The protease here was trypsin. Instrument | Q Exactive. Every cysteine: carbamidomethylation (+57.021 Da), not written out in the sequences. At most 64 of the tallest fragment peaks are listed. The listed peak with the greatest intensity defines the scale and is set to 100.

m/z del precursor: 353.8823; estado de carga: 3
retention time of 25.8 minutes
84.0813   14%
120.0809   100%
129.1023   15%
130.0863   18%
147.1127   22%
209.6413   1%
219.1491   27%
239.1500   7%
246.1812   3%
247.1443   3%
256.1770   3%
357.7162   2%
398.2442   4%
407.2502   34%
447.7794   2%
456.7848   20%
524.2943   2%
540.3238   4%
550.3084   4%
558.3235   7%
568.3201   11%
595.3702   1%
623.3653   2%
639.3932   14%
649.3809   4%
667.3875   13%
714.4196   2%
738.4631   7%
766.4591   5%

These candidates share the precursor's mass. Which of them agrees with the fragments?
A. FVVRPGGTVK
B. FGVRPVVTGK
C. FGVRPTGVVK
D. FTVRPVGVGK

Candidate A.

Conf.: almost certain, 99%
Peak labels: imm. K-NH3 (84.08), imm. F (120.08), y1-H2O (129.10), y1-NH3 (130.09), y1 (147.11), a2 (219.15), y2 (246.18), b2 (247.14), int VR (256.18), y7²⁺ (357.72), y8-H2O²⁺ (398.24), y8²⁺ (407.25), y9-H2O²⁺ (447.78), y9²⁺ (456.78), y6 (558.32), y7 (714.42)